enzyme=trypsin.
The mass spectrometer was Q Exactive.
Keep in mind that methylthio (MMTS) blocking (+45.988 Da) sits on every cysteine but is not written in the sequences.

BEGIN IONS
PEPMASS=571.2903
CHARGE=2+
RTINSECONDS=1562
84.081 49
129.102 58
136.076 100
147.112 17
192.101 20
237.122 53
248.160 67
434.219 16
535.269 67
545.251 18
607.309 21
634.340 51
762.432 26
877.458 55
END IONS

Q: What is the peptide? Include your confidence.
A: {"YTDKVTGETK": "99%"}

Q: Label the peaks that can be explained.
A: 84.081 -> Imm-K-NH3 | 129.102 -> y1-H2O | 136.076 -> Imm-Y | 147.112 -> y1 | 237.122 -> a2 | 248.160 -> y2 | 434.219 -> y4 | 535.269 -> y5 | 607.309 -> b5 | 634.340 -> y6 | 762.432 -> y7 | 877.458 -> y8

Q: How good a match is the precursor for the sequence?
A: We calculate m/z 571.2904, so the error is -0.2 ppm.

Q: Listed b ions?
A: b5.